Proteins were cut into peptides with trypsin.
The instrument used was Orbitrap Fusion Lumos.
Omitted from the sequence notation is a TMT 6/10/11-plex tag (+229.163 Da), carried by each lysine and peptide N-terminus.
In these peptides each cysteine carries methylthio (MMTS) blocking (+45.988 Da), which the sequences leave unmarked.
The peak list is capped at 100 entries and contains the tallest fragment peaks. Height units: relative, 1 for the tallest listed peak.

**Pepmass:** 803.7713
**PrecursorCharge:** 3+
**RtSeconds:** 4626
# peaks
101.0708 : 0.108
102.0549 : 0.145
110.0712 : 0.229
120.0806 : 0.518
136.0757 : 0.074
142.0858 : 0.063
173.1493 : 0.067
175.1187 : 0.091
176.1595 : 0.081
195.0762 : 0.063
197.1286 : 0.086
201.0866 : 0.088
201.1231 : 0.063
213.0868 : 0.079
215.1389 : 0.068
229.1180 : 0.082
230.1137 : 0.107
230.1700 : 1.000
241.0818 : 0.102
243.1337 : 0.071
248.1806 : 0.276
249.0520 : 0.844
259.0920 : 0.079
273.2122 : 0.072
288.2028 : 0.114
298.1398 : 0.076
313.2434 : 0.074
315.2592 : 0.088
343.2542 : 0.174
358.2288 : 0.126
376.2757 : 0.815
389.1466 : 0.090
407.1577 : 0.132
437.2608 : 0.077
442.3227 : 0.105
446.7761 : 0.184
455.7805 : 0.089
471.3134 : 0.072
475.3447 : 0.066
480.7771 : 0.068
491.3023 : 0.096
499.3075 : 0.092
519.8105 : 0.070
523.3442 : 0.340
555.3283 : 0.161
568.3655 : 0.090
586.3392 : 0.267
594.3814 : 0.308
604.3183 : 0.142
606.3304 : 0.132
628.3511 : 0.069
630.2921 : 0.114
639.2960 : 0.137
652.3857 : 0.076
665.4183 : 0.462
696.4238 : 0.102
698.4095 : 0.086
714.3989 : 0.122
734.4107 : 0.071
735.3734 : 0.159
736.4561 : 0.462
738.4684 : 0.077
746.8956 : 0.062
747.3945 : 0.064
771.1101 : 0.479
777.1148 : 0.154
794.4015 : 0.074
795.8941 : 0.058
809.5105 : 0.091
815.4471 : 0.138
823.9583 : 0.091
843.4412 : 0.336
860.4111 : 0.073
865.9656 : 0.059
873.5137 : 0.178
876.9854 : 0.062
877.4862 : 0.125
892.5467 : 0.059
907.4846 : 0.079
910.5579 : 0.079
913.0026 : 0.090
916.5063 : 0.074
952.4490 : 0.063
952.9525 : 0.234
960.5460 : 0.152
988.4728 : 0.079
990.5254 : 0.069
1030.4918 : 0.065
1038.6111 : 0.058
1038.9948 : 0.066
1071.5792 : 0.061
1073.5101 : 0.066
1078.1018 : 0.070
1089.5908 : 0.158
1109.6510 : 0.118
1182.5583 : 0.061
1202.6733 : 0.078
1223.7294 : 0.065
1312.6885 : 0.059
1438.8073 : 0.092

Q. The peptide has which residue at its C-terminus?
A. The residue is lysine (K).

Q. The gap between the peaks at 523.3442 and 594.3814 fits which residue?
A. The interval measures 71.0372 and matches alanine (A), residue mass 71.0371.

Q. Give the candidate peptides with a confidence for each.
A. LVGS[Phospho]QLTQALESHAAAFK, 99%

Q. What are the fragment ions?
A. 230.1700 -> cleaved tag, 376.2757 -> y1, 120.0806 -> imm(F), 771.1101 -> precursor-H3PO4³⁺, 665.4183 -> y4, 736.4561 -> y5, 523.3442 -> y2, 594.3814 -> y3, 110.0712 -> imm(H), 873.5137 -> y6, 343.2542 -> b1, 1089.5908 -> y8, 960.5460 -> y7, 102.0549 -> imm(E), 1109.6510 -> b9-H3PO4, 101.0708 -> imm(Q), 442.3227 -> b2, 696.4238 -> b5-H3PO4, 1438.8073 -> b12-H3PO4, 823.9583 -> b14-H3PO4²⁺, 809.5105 -> b6-H3PO4, 568.3655 -> b4-H3PO4, 315.2592 -> a1, 907.4846 -> b6, 910.5579 -> b7-H3PO4, 1202.6733 -> y9, 437.2608 -> y6²⁺, 794.4015 -> b5, 990.5254 -> b7-H2O, 628.3511 -> y10-H2O²⁺, 480.7771 -> y7²⁺, 1071.5792 -> y8-H2O, 1038.6111 -> b8-H3PO4